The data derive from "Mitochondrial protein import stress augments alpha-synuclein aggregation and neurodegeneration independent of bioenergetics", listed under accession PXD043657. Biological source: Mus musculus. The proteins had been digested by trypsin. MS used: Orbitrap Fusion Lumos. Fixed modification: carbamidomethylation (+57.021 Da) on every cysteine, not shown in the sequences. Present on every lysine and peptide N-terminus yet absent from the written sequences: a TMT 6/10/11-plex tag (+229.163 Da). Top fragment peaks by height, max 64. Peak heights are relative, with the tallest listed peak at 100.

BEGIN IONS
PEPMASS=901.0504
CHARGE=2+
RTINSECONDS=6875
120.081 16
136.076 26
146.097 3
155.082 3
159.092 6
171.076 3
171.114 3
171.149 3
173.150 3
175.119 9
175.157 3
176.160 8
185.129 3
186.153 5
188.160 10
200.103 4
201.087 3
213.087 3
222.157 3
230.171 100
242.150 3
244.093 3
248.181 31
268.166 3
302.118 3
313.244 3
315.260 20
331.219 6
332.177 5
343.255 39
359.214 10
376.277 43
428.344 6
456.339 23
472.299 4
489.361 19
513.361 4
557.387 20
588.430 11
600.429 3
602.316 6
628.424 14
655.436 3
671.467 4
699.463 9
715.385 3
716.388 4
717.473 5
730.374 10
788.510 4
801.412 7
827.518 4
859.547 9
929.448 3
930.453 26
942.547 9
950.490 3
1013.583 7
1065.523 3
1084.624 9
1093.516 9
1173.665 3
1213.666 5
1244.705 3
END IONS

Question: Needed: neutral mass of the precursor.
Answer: M = (m/z − 1.00728) × 2 = 1800.086 Da.

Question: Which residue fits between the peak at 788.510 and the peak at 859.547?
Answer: Gap: 71.037 | Match: alanine (A) | Residue mass: 71.037

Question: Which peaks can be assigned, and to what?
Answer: 200.10 int AQ, 201.09 int AE, 230.17 intact tag, 244.09 int QD, 315.26 a1, 343.26 b1, 376.28 y1, 428.34 a2, 456.34 b2, 489.36 y2, 557.39 b3, 588.43 y3, 600.43 a4, 628.42 b4, 671.47 a5, 699.46 b5, 717.47 y4, 788.51 y5, 827.52 b6, 859.55 y6, 942.55 b7, 1013.58 b8, 1084.62 b9, 1173.67 y9, 1213.67 b10, 1244.71 y10

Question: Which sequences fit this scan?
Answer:
1. LLTAAQDAAEVLK (confidence 99%)